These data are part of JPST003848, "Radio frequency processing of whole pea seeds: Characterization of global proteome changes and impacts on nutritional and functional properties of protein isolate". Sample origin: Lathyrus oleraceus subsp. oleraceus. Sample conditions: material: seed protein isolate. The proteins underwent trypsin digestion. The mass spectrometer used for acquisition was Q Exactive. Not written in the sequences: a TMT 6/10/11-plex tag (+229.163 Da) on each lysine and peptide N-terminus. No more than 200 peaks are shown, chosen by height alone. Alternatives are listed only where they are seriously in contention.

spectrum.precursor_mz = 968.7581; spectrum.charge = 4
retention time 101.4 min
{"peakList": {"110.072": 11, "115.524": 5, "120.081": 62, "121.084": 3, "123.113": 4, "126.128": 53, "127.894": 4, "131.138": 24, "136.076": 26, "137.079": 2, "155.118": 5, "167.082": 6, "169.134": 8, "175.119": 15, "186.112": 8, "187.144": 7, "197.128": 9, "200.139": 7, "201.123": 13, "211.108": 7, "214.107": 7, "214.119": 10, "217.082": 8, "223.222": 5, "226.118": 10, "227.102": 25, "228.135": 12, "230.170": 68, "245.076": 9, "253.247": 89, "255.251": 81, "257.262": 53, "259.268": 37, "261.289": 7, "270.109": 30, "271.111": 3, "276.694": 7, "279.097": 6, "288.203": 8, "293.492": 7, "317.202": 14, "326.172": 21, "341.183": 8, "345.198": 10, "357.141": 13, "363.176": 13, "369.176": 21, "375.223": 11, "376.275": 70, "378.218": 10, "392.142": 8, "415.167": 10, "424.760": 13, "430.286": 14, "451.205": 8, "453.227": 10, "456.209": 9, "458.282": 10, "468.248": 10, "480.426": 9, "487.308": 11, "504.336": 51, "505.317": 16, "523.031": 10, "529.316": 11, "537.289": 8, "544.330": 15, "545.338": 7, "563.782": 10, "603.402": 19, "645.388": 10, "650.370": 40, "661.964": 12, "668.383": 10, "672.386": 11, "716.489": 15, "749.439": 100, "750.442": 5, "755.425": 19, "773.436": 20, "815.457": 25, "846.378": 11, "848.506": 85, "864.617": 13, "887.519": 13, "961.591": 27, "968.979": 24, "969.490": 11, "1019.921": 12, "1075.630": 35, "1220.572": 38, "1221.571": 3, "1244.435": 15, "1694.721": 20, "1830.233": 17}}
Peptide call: SYGLVVLNVYDNGSVFSPEVLDLTDDDLVQK
Chance of being right: 90%
Alternative assignments: n/a
Precursor error: -3.9 ppm
Matched intensity: 41%
Source protein: 60S acidic ribosomal protein P0 (KIW84_050911, A0A9D4WML5)
Position in protein: 187-217
Protein's organism: Pisum sativum
Measured neutral mass: 3871.003 Da
Order taken from the database: Y2-G3, V9-D27
Peak assignments: b5 (749.439), b6 (848.506), y1 (376.275), tag ion (230.170), Imm-F (120.081), reporter (126.128), y2 (504.336), b4 (650.370), b8 (1075.630), b7 (961.591), Imm-Y (136.076), reporter (131.138), internal PEV (326.172), y3 (603.402), y4 (716.489), b1 (317.202), y2-NH3 (487.308), b3 (537.289), b5 M+1 (750.442), Imm-F M+1 (121.084), Imm-Y M+1 (137.079)